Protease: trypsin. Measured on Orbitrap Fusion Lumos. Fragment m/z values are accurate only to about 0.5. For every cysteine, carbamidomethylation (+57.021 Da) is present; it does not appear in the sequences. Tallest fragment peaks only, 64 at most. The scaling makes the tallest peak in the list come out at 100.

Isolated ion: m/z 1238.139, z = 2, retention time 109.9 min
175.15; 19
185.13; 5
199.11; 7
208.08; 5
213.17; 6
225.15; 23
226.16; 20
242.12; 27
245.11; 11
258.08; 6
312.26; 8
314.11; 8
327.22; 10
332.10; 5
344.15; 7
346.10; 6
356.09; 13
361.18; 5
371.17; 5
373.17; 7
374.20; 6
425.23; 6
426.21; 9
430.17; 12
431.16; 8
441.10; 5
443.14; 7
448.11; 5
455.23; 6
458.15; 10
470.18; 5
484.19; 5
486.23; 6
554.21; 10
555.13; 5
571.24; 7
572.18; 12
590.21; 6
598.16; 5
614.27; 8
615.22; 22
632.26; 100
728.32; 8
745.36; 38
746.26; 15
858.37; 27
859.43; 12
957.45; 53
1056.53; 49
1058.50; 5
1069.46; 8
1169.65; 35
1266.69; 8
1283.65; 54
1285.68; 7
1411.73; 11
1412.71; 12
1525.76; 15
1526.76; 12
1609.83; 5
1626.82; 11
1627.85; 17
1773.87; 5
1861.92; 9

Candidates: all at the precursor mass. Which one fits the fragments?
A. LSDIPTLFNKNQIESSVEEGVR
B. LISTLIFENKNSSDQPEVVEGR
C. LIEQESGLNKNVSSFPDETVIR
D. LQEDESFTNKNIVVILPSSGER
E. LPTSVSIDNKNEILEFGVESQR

D, LQEDESFTNKNIVVILPSSGER.

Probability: 99%
Fragment matches:
175.15	y1+
225.15	b2-NH3+
242.12	b2+
344.15	y3-NH3+
361.18	y3+
371.17	b3+
430.17	y4-H2O+
448.11	y4+
458.15	a4+
486.23	b4+
598.16	b5-NH3+
614.27	y6-H2O+
615.22	b5+
632.26	y6+
728.32	y7-NH3+
745.36	y7+
746.26	y7+ isotope
858.37	y8+
859.43	y8+ isotope
957.45	y9+
1056.53	y10+
1169.65	y11+
1266.69	y12-NH3+
1283.65	y12+
1411.73	y13+
1412.71	y13+ isotope
1525.76	y14+
1526.76	y14+ isotope
1609.83	y15-NH3+
1626.82	y15+
1773.87	y16+